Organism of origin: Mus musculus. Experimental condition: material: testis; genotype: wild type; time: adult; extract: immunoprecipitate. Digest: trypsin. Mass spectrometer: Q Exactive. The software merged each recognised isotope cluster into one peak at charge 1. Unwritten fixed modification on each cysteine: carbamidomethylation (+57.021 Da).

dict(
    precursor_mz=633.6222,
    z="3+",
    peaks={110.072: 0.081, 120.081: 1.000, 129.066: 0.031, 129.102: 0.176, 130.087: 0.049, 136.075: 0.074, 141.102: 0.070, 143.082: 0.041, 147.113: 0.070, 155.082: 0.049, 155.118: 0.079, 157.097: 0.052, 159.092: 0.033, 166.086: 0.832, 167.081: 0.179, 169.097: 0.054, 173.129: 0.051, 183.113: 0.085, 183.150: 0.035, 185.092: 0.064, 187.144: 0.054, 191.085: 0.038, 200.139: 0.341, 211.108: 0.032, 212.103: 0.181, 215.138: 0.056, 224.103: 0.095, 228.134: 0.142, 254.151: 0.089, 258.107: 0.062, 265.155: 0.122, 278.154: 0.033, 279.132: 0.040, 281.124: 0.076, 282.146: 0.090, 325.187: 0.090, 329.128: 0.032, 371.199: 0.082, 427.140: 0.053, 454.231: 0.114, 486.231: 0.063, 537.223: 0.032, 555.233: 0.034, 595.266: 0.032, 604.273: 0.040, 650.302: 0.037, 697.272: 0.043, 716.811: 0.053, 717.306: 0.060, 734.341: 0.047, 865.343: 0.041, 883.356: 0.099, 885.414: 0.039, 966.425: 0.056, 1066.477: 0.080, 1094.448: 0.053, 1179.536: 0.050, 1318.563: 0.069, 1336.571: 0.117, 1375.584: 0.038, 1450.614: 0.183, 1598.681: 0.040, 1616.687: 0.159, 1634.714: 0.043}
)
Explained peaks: {"y1": 166.086, "y2": 265.155, "y16²⁺": 885.414, "b3": 427.140, "b4": 555.233, "b7": 883.356, "b9": 1094.448, "b10²⁺": 604.273, "b11": 1336.571, "b13": 1450.614, "b15": 1634.714, "b4-H2O": 537.223, "b7-H2O": 865.343, "b10-H2O²⁺": 595.266, "b11-H2O": 1318.563, "b12-H2O": 1375.584, "b13-H2O²⁺": 716.811, "b13-NH3²⁺": 717.306, "b15-H2O": 1616.687, "PA-CO internal": 141.102, "GP internal": 155.082, "PS-CO internal": 157.097, "PS-H2O internal": 167.081, "PA internal": 169.097, "PS internal": 185.092, "NL-CO internal": 200.139, "PN internal": 212.103, "NL internal": 228.134, "PNL internal": 325.187, "CPA internal": 329.128, "PNLE internal": 454.231, "Imm-H": 110.072, "Imm-F": 120.081}
Peptide: ECHKCPAPNLEGGPSVF - 0.99
PTMs: only the fixed ones | Monoisotopic mass: 1897.8451 Da | Precursor error: -0.2 ppm | Explained intensity: 71% | Bonds covered: 10 of 16 | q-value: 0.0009 | Observed mass: 1897.845 Da | Cleavage: one end was not made by the enzyme